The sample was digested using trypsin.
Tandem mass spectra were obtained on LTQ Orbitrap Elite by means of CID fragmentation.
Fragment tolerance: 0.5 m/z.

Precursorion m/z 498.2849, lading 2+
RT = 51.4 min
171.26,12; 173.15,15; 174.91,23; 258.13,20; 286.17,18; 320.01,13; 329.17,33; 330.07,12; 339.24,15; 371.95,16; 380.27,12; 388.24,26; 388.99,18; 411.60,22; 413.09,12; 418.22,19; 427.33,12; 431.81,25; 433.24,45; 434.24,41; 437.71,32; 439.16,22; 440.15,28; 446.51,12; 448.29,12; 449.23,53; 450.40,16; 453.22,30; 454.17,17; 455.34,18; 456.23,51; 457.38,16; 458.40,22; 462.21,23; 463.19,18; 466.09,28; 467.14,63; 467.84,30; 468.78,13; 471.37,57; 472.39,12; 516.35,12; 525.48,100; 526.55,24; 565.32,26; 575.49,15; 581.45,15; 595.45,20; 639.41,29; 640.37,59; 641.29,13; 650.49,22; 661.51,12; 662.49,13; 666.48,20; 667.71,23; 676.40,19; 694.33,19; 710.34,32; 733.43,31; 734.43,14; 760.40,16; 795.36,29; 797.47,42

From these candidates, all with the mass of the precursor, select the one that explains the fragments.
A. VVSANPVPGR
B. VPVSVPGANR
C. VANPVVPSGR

The peptide is VVSANPVPGR (A). How many b and y ions does each candidate match? 11 for A, 3 for B and 5 for C.

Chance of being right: 0.99
Assigned peaks: 171.26 is a2, 258.13 is a3, 286.17 is b3, 329.17 is y3, 339.24 is b4-H2O, 449.23 is y9++, 453.22 is b5-H2O, 471.37 is b5, 472.39 is b5 M+1, 525.48 is y5, 526.55 is y5 M+1, 639.41 is y6, 650.49 is b7-NH3, 710.34 is y7, 797.47 is y8